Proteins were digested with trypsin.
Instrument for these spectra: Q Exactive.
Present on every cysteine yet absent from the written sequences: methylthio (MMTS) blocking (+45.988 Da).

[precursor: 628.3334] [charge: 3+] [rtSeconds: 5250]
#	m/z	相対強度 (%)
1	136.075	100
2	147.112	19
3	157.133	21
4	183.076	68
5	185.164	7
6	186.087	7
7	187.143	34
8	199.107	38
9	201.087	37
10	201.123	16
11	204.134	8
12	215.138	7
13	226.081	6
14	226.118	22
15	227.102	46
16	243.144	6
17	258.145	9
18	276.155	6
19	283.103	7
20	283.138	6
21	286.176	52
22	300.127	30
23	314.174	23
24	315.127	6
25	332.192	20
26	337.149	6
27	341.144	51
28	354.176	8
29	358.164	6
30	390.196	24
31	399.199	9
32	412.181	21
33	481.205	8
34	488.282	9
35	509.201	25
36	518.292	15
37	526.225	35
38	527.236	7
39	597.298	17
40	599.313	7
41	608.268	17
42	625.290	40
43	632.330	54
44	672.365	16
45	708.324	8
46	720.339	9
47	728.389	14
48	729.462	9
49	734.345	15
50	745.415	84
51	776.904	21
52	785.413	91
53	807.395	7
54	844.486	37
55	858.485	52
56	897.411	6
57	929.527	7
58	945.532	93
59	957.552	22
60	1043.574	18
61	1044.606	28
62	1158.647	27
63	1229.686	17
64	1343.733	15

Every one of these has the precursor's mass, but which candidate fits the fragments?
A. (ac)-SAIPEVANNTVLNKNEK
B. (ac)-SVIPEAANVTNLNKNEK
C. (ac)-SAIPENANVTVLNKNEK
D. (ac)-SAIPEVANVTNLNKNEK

C ((ac)-SAIPENANVTVLNKNEK).

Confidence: 0.99
Fragment ions: 147.112 -> y1 +K | 276.155 -> y2 +E | 390.196 -> y3 +N | 518.292 -> y4 +K | 632.330 -> y5 +N | 745.415 -> y6 +L | 844.486 -> y7 +V | 945.532 -> y8 +T | 1044.606 -> y9 +V | 1158.647 -> y10 +N | 1229.686 -> y11 +A | 1343.733 -> y12 +N | 672.365 -> y12++ | 785.413 -> y14++ +PE | 201.087 -> b2 +(ac)-SA | 314.174 -> b3 +I | 258.145 -> y2-H2O | 728.389 -> y6-NH3 | 776.904 -> y14-NH3++ | 183.076 -> b2-H2O | 708.324 -> b7-NH3 | 286.176 -> a3 | 186.087 -> int(NA) | 199.107 -> int(PE-CO) | 201.123 -> int(VT) | 227.102 -> int(PE) | 243.144 -> int(NK) | 300.127 -> int(NAN) | 315.127 -> int(ENA) | 341.144 -> int(PEN) | 399.199 -> int(NANV) | 412.181 -> int(PENA) | 526.225 -> int(PENAN) | 625.290 -> int(PENANV)